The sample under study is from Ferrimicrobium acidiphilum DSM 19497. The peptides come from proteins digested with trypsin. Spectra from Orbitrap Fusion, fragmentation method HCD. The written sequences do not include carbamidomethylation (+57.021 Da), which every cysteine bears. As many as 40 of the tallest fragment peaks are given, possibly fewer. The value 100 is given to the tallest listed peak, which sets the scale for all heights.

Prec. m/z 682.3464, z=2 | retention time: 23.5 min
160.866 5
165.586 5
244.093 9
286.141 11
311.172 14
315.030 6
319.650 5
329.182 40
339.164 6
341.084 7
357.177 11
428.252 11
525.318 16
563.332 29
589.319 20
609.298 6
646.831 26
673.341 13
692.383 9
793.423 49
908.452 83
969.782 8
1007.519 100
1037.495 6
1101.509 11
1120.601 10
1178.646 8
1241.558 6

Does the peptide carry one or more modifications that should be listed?
Affirmative: deamidation on N2.

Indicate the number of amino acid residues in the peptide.
Its length is 12 residues.

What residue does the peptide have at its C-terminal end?
K, lysine.

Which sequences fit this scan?
  AN[+0.9840]GIVDTEPYRK (confidence 99%)

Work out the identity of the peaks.
244.093 (b3), 286.141 (int. N[+0.9840]GI), 329.182 (a4), 339.164 (b4-H2O), 357.177 (b4), 563.332 (y4), 589.319 (y10²⁺), 609.298 (b11²⁺), 646.831 (y11²⁺), 673.341 (p-H2O²⁺), 692.383 (y5), 793.423 (y6), 908.452 (y7), 1007.519 (y8), 1120.601 (y9)

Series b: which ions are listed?
b3, b4 and b11.